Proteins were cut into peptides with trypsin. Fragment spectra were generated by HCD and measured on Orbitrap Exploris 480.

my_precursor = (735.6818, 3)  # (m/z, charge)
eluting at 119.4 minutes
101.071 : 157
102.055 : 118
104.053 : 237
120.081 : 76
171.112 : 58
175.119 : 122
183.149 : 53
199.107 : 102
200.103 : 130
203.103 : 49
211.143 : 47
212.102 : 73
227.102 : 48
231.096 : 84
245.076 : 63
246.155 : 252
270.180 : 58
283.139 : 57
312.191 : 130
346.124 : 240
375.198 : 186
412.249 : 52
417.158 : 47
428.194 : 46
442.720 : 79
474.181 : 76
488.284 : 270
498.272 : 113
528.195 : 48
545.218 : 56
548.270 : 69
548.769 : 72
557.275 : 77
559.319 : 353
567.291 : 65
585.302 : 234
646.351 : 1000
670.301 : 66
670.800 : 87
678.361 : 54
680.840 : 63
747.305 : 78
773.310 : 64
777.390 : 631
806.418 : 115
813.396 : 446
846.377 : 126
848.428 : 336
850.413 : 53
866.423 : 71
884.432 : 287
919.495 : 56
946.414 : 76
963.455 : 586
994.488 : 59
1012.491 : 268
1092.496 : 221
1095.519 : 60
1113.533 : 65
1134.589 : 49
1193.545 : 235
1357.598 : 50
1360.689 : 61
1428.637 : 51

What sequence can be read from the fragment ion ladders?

The precursor, m/z 735.6818 with charge state 3+, has neutral mass 2204.024 Da.

y ladder from the C-terminus, baseline water + proton = 19.018:
y1 175.119: +156.101 = R
y2 246.155: +71.036 = A
y3 375.198: +129.043 = E
y4 488.284: +113.086 = L/I
y5 559.319: +71.035 = A
y6 646.351: +87.032 = S
y7 777.390: +131.039 = M
y8 848.428: +71.038 = A
y9 963.455: +115.027 = D
y10 1092.496: +129.041 = E
y11 1193.545: +101.049 = T
Step from the last y ion to MH+: 1011.49 = a gap (residues unknown)

Stepping through the b ions from the N-terminus, beginning from a proton (1.007):
b2 199.107: +198.100 = tentatively P + T, order unknown
b3 312.191: +113.084 = L/I
b4 498.272: +186.081 = W
b5 585.302: +87.030 = S
b7 813.396: +228.094 = tentatively D + L/I, or E + V, or M + P, or N + N, order unknown
b8 884.432: +71.036 = A
b9 1012.491: +128.059 = Q
b10 1113.533: +101.042 = T
b12 1357.598: +244.065 = tentatively D + E, order unknown
b13 1428.637: +71.039 = A

Putting the steps together: [gap 198.100]LWS[gap 228.094]AQTEDAMSALEAR. This is not a full sequence. Each L may be isoleucine.

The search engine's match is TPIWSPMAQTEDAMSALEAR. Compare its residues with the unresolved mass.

198.100 = TP (calculated 198.100)
228.094 = PM (calculated 228.093)
The peptide's calculated mass is 2204.024 Da.

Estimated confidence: very strong
Labelled peaks: Imm-Q 101.071, Imm-E 102.055, Imm-M 104.053, a2+ 171.112, y1+ 175.119, internal PI-CO 183.149, b2+ 199.107, internal AQ 200.103, internal TE-CO 203.103, internal PI 211.143, internal TE 231.096, internal ED 245.076, y2+ 246.155, b3+ 312.191, internal TED 346.124, y3+ 375.198, internal TEDA 417.158, internal PMAQ 428.194, internal QTED 474.181, y4+ 488.284, b4+ 498.272, y5+ 559.319, b5-H2O+ 567.291, b5+ 585.302, y6+ 646.351, y7+ 777.390, b7+ 813.396, y8+ 848.428, b8-H2O+ 866.423, b8+ 884.432, y9+ 963.455, b9-H2O+ 994.488, b9+ 1012.491, y10+ 1092.496, b10-H2O+ 1095.519, b10+ 1113.533, y11+ 1193.545, b12+ 1357.598, b13+ 1428.637